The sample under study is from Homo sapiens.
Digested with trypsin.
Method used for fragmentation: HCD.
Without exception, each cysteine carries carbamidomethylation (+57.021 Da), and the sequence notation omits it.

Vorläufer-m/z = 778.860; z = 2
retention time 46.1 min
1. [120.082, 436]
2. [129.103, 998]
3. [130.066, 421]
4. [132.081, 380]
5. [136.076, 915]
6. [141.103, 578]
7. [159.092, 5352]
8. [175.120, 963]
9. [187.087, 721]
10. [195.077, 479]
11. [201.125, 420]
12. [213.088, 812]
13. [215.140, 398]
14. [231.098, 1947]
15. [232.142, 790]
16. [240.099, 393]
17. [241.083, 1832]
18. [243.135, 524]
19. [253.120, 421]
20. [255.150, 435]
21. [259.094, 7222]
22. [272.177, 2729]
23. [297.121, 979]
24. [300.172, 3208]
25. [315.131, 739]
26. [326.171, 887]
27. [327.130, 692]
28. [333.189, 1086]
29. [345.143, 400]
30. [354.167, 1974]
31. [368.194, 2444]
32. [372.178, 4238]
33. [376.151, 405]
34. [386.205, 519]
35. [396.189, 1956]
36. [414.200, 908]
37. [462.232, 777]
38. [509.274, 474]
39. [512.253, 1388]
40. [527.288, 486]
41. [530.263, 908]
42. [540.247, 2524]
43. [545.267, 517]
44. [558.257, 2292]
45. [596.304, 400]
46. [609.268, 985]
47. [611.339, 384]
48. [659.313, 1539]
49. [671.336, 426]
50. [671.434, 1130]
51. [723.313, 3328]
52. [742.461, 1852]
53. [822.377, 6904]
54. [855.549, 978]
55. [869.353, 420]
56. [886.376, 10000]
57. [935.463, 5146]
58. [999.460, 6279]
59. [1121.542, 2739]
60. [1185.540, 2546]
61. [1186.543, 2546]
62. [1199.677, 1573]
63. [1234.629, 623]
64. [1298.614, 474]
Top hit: EELWIYNM(ox)ETGR
Confidence in the match: near certain
Mods: oxidation on M8; Share of listed intensity explained: 77%; Backbone bonds with an ion: 10 of 11; Source protein: Kelch domain-containing protein 2 (KLHDC2, Q9Y2U9)
Peak labels: 136.076 imm Y | 159.092 imm W | 175.120 y1 | 215.140 internal EL-CO | 231.098 a2 | 232.142 y2 | 241.083 b2-H2O | 243.135 internal EL | 259.094 b2 | 272.177 internal LW-CO | 300.172 internal LW | 333.189 y3 | 354.167 b3-H2O | 372.178 b3 | 462.232 y4 | 530.263 a4 | 540.247 b4-H2O | 545.267 y5-CH4SO | 558.257 b4 | 609.268 y5 | 659.313 y6-CH4SO | 671.336 b5 | 723.313 y6 | 822.377 y7-CH4SO | 869.353 y7-NH3 | 886.376 y7 | 935.463 y8-CH4SO | 999.460 y8 | 1121.542 y9-CH4SO | 1185.540 y9 | 1186.543 y9 13C | 1234.629 y10-CH4SO | 1298.614 y10